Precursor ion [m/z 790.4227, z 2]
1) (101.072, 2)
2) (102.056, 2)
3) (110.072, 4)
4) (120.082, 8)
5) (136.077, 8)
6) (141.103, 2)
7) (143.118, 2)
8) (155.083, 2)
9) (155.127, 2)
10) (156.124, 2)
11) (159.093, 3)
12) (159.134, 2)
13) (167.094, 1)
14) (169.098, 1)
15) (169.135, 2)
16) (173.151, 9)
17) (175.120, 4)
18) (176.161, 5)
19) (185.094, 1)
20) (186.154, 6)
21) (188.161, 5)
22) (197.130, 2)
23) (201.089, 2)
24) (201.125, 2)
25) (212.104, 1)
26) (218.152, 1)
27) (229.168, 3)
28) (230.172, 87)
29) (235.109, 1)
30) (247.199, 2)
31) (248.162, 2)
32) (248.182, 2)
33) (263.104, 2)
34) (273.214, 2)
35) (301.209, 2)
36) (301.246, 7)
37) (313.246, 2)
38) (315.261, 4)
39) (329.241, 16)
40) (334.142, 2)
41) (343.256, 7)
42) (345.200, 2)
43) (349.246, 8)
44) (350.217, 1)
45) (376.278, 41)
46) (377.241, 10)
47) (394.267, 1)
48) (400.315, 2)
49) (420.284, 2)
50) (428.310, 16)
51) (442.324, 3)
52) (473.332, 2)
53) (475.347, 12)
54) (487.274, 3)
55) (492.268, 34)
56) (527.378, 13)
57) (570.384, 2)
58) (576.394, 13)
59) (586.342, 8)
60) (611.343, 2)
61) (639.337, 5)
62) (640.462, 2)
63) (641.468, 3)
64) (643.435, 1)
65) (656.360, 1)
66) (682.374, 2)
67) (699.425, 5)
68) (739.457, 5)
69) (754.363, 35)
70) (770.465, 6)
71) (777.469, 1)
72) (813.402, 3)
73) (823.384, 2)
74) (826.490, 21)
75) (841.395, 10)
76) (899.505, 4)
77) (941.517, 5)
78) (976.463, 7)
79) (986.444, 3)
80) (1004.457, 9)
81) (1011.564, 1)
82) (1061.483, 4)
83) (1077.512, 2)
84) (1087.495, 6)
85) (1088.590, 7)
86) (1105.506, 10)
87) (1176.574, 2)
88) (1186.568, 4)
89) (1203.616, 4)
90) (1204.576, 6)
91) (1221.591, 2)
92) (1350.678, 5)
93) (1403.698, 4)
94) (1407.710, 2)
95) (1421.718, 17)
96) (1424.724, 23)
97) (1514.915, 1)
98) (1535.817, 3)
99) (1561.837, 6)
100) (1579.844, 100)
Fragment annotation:
376.278  y1
475.347  y2
576.394  y3
739.457  y4
826.490  y5
941.517  y6
1088.590  y7
1203.616  y8
377.241  b1
492.268  b2
639.337  b3
754.363  b4
841.395  b5
1004.457  b6
1105.506  b7
1204.576  b8
823.384  b5-18
986.444  b6-18
1087.495  b7-18
1186.568  b8-18
349.246  a1
611.343  a3
813.402  a5
976.463  a6
1077.512  a7
1176.574  a8
1579.844  prec
120.082  immonium F
136.077  immonium Y
230.172  cleaved tag
Putative IDs:
  (tmt)-FDFDSYTVK(tmt) (high)
Modified residues: a TMT 6/10/11-plex tag on the N-terminus and a TMT 6/10/11-plex tag on K9
Elemental formula: C69[13C]8H112N12[15N]2O21
Share of listed intensity explained: 64%
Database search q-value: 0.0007
Protein match: Peptidoglycan-associated lipoprotein (opcL, Q0K7W6)
Protein positions: 68-76
Species: Cupriavidus necator
Precursor neutral mass: 1578.831 Da
Termini: one end was not made by the enzyme
Residues the ladder does not order: none

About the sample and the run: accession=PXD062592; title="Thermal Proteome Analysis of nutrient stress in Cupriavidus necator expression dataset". Sampled organism(s): Cupriavidus necator H16. Sample details: strain: H16; material: cells. The protein sample was treated with trypsin for digestion. Mass spectrometer: Q Exactive. Multiply charged fragments may be listed at their singly charged m/z, since the data were charge-deconvoluted.